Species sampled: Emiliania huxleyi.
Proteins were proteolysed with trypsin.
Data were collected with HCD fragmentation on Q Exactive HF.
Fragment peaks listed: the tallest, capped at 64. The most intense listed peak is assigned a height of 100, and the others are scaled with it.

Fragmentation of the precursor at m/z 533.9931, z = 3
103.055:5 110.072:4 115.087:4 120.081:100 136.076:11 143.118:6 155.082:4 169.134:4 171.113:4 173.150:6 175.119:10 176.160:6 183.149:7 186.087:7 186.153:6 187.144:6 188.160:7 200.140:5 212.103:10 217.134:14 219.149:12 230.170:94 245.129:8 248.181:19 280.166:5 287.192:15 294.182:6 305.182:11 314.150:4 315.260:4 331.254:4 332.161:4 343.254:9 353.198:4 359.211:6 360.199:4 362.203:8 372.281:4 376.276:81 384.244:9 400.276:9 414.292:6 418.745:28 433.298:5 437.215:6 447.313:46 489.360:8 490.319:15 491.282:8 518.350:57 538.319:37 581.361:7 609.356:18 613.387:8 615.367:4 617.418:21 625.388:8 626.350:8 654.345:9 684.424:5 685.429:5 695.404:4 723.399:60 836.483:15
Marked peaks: 376.276 is y1 +K[TMT6plex] | 447.313 is y2 +A | 518.350 is y3 +A | 617.418 is y4 +V | 287.192 is b1 +[TMT6plex]-G | 384.244 is b2 +P | 538.319 is b4 +PG | 609.356 is b5 +A | 723.399 is b6 +N | 836.483 is b7 +L | 581.361 is a5 | 695.404 is a6 | 143.118 is int VA-CO | 155.082 is int PG | 171.113 is int VA | 186.087 is int AN | 437.215 is int PPGAN | 120.081 is imm(F) | 230.170 is whole tag
Putative peptide: [TMT6plex]-GPPGANLFVAAK[TMT6plex] (very high, 99%)
Modifications: a TMT 6/10/11-plex tag on the N-terminus and a TMT 6/10/11-plex tag on K12
Molecular formula: C69[13C]8H124N16[15N]2O18
Precursor mass error: +1.5 ppm
Cleavages seen: 10 of 11
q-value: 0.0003
Observed mass: 1598.957 Da